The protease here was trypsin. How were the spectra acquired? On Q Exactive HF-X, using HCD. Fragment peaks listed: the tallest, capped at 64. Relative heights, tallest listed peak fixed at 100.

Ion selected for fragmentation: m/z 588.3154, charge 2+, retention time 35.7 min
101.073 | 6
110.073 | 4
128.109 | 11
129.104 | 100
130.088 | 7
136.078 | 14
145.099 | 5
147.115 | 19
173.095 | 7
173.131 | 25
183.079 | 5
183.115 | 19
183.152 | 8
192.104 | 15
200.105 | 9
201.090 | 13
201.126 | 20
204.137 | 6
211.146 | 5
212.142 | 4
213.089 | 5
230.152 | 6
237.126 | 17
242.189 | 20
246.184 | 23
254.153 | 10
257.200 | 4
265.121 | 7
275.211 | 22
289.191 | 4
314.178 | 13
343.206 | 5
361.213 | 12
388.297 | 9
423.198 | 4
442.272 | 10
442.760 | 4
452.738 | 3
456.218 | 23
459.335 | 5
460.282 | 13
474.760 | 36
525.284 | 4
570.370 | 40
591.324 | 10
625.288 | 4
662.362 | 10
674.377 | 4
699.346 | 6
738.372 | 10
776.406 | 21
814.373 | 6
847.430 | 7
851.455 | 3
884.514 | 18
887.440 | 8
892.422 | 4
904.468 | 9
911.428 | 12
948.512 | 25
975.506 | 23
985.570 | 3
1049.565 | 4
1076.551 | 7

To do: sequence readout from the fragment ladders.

The precursor m/z of 588.3154 at charge 2+ translates to a neutral mass of 1174.616 Da.

Beginning at water plus a proton (19.018), read the y ions from the C-terminus:
y1 147.115: +128.097 = K
y2 246.184: +99.069 = V
y3 361.213: +115.029 = D
y4 460.282: +99.069 = V
y5 591.324: +131.042 = M
y6 662.362: +71.038 = A
y7 776.406: +114.044 = N
y8 904.468: +128.062 = Q
y9 975.506: +71.038 = A
y10 1076.551: +101.045 = T
MH+ exceeds the last y ion by 99.07, corresponding to V

Answer: the peptide is VTAQNAMVDVK, with calculated mass 1174.602 Da.

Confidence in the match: very high
Fragment assignments: 129.104 (y1-H2O); 173.131 (a2); 975.506 (y9); 246.184 (y2); 776.406 (y7); 201.126 (b2); 147.115 (y1); 183.115 (b2-H2O); 460.282 (y4); 314.178 (internal VDV); 361.213 (y3); 442.272 (y4-H2O); 254.153 (b3-H2O); 662.362 (y6); 591.324 (y5); 904.468 (y8); 887.440 (y8-NH3); 130.088 (y1-NH3); 1076.551 (y10); 101.073 (imm(Q)); 452.738 (y8(2+))